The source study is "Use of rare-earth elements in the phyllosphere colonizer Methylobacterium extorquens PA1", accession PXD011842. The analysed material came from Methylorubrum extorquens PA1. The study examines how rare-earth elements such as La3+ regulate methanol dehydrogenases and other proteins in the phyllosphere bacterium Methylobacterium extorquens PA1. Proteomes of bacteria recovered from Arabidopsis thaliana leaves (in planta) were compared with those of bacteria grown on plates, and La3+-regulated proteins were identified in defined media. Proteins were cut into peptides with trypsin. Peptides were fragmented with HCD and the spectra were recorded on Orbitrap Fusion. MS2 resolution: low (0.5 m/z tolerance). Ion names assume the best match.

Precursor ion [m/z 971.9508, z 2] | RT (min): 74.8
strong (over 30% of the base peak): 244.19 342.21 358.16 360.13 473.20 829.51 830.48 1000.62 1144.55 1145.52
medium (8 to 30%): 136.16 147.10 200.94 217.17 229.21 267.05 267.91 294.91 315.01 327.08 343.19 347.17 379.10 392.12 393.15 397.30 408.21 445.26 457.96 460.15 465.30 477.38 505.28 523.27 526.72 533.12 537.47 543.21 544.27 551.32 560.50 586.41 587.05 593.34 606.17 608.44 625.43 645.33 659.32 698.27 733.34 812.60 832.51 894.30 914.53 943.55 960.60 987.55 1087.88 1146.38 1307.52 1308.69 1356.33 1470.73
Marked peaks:
- y1, 147.10
- y2, 244.19
- y3, 358.16
- y5, 645.33
- y7, 829.51
- y9, 1000.62
- y11, 1144.55
- y12, 1307.52
- y13, 1470.73
- b2, 229.21
- b3, 342.21
- b4, 473.20
- a4, 445.26
- a5, 608.44
- y8 or b8, 943.55
- immonium Y, 136.16
- y11 13C, 1145.52
Candidates, best first:
#1 LDLMYYGSGNPSTWNPK, probability 99%
Modified residues: none
Elemental formula: C88H127N21O27S
Monoisotopic mass: 1941.8931 Da
Precursor mass error: -3.1 ppm
Intensity explained: 39%
Bond coverage: 11 of 16
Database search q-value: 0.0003
Residues whose order the peaks leave open: L1-D2, G7-S8, G9-N10, P11-S12, T13-W14